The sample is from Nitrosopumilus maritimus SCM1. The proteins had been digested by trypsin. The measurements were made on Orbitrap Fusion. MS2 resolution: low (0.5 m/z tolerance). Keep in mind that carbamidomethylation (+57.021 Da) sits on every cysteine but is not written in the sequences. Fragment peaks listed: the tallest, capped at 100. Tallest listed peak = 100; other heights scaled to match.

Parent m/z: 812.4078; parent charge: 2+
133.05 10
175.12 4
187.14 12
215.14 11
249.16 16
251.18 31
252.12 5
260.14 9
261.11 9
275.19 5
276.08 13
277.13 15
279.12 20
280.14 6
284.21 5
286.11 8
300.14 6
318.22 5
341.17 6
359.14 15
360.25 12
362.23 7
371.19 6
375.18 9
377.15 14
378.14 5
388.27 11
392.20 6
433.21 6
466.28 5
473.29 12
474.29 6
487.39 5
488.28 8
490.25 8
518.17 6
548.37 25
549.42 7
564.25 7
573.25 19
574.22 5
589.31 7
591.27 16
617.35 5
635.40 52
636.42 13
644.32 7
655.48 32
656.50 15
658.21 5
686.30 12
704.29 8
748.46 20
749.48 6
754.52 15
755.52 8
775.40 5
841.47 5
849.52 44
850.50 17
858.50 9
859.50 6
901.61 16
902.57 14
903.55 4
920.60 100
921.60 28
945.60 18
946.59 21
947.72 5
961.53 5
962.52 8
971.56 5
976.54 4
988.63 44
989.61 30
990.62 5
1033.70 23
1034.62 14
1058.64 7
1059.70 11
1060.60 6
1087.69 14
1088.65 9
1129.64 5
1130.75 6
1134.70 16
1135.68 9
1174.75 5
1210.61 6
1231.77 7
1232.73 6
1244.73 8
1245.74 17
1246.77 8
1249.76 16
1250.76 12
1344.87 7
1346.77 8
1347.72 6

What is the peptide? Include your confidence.
DVCDTIATISPYIR (confidence 0.99)

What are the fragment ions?
- y1, 175.12
- a2, 187.14
- b2, 215.14
- b3, 375.18
- y3-H2O, 433.21
- b4, 490.25
- y4, 548.37
- y4 13C, 549.42
- b5-H2O, 573.25
- b5, 591.27
- y5-H2O, 617.35
- y5, 635.40
- y5 13C, 636.42
- b6-H2O, 686.30
- b6, 704.29
- y6, 748.46
- y6 13C, 749.48
- b7, 775.40
- y7, 849.52
- y7 13C, 850.50
- b8-H2O, 858.50
- b8-H2O 13C, 859.50
- y8, 920.60
- y8 13C, 921.60
- a9, 961.53
- b9-H2O, 971.56
- y9, 1033.70
- y9 13C, 1034.62
- b10-H2O, 1058.64
- y10, 1134.70
- y10 13C, 1135.68
- y11-H2O, 1231.77
- y11, 1249.76
- y11 13C, 1250.76

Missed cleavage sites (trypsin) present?
No missed cleavages.

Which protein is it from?
Uncharacterized protein (Nmar_1059, A9A4H7), residues 8 to 21.

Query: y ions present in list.
y1, y4, y5, y6, y7, y8, y9, y10 and y11.